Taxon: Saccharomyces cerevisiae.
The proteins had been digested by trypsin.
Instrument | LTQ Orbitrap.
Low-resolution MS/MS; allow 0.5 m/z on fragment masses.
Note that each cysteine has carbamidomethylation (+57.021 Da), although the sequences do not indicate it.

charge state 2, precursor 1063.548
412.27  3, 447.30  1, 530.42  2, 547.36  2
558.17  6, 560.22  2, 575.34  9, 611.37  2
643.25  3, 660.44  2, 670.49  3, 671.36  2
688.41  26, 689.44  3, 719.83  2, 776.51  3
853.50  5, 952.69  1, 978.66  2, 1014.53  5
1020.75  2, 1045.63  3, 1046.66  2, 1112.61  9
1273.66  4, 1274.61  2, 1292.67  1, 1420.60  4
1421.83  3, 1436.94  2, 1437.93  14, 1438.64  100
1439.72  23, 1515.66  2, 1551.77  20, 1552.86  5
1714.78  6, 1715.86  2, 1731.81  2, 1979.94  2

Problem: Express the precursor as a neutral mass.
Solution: Computed: 2125.081 Da. Method: (m/z − 1.00728) × 2.

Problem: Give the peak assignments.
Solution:
* 611.37 = y5
* 853.50 = y7
* 1112.61 = y9
* 1438.64 = y12
* 719.83 = y12²⁺
* 1551.77 = y13
* 776.51 = y13²⁺
* 978.66 = y16²⁺
* 412.27 = b4
* 575.34 = b5
* 688.41 = b6
* 1014.53 = b9
* 1273.66 = b11
* 1515.66 = b13
* 1731.81 = b15
* 1420.60 = y12-H2O
* 558.17 = b5-NH3
* 670.49 = b6-H2O
* 547.36 = a5
* 660.44 = a6
* 689.44 = b6 iso1
* 1274.61 = b11 iso1
* 1439.72 = y12 iso1
* 1552.86 = y13 iso1

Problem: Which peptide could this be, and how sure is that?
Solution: GIQIYIPTQCVNQSELEK[Label:13C(6)]
Estimated confidence: 99%